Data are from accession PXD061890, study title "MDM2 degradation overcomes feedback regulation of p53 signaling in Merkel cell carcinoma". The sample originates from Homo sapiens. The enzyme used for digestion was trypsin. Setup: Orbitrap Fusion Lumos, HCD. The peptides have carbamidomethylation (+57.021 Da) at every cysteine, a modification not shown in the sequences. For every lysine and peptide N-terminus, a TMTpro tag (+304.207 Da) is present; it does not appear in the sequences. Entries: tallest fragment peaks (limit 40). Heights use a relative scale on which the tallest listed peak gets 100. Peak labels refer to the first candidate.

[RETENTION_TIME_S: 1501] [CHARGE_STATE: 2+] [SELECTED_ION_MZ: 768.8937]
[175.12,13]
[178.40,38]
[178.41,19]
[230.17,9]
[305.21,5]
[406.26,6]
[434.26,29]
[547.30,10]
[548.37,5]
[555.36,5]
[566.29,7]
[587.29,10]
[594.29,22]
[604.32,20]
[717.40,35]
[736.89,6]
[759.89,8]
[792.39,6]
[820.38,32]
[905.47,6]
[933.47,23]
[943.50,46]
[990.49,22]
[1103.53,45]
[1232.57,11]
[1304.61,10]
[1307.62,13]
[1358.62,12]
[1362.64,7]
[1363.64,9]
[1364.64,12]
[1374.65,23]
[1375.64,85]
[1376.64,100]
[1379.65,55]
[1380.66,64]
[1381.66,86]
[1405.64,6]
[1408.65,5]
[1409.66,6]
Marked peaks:
  175.12 y1 +R
  547.30 y5
  604.32 y6 +G
  717.40 y7 +I
  943.50 y9 +PE
  1103.53 y10 +C
  434.26 b1 +E
  594.29 b2 +C
  820.38 b4 +PE
  933.47 b5 +I
  990.49 b6 +G
  587.29 y6-NH3
  406.26 a1
  566.29 a2
  792.39 a4
  905.47 a5
  759.89 precursor-H2O++
  305.21 cleaved tag
Putative peptide: ECPEIGPFAGR
Probability: 0.99
Close rivals: none in contention
Elemental formula: C61[13C]7H106N16[15N]2O20S | Precursor mass error: +0.1 ppm | Matched intensity: 37% | Source protein: Biorientation of chromosomes in cell division protein 1-like 1 (BOD1L1, Q8NFC6) | Precursor neutral mass: 1535.773 Da